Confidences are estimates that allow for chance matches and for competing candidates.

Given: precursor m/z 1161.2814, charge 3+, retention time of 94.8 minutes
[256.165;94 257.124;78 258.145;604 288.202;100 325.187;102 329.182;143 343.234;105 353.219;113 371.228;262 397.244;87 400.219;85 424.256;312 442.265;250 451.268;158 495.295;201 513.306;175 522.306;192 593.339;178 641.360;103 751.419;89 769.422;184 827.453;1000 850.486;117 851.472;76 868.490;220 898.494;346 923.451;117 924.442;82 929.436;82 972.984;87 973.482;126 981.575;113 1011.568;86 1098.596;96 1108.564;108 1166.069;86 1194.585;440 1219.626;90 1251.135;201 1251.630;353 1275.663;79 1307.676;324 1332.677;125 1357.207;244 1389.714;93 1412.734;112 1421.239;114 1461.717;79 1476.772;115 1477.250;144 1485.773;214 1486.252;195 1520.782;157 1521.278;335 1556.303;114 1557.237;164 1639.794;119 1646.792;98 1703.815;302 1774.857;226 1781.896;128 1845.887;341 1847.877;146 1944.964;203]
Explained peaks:
| m/z | ion |
|---|---|
| 256.165 | int. ALA |
| 257.124 | int. QQ |
| 258.145 | b3 |
| 288.202 | y2 |
| 343.234 | a4 |
| 353.219 | b4-H2O |
| 371.228 | b4 |
| 424.256 | b5-H2O |
| 442.265 | b5 |
| 451.268 | y3 |
| 495.295 | b6-H2O |
| 513.306 | b6 |
| 522.306 | y4 |
| 593.339 | y5 |
| 641.360 | b7 |
| 751.419 | b8-H2O |
| 769.422 | b8 |
| 827.453 | y7 |
| 850.486 | b9-H2O |
| 851.472 | b9-NH3 |
| 868.490 | b9 |
| 898.494 | y8 |
| 923.451 | y18²⁺ |
| 972.984 | y19²⁺ |
| 973.482 | y19²⁺ 13C |
| 981.575 | b10 |
| 1011.568 | y9 |
| 1098.596 | y10 |
| 1108.564 | y22²⁺ |
| 1166.069 | y23²⁺ |
| 1194.585 | y24²⁺ |
| 1251.135 | y25²⁺ |
| 1251.630 | y25²⁺ 13C |
| 1275.663 | y26-CH4SO²⁺ |
| 1307.676 | y26²⁺ |
| 1332.677 | y12 |
| 1357.207 | y27²⁺ |
| 1412.734 | y28-NH3²⁺ |
| 1421.239 | y28²⁺ |
| 1461.717 | y13 |
| 1476.772 | y29-NH3²⁺ |
| 1520.782 | y30²⁺ |
| 1521.278 | y30²⁺ 13C |
| 1556.303 | y31²⁺ |
| 1646.792 | y15 |
| 1703.815 | y16 |
| 1774.857 | y17 |
| 1781.896 | y18-CH4SO |
| 1845.887 | y18 |
| 1944.964 | y19 |
Potential peptides:
  SVALAAQQVLLGDATVVAAGGQESM[Oxidation]SLAPHAAYIR (very likely, 90%)
PTMs: oxidation on M25; Theoretical neutral mass: 3480.8035 Da; Precursor mass error: +5.4 ppm; Matched intensity: 85%; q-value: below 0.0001; Organism: Paracoccus denitrificans; Precursor neutral mass: 3480.822 Da; Stretches of unproven order: S1-A3, A14-V16, G21-Q22, S24-M25, P29-H30, I34-R35

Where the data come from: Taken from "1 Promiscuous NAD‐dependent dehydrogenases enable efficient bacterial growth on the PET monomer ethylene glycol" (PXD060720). The sample under study is from Paracoccus denitrificans SD1. Sample details: material: cells. Digested with trypsin. Instrument: Orbitrap Exploris 480; fragmentation: HCD.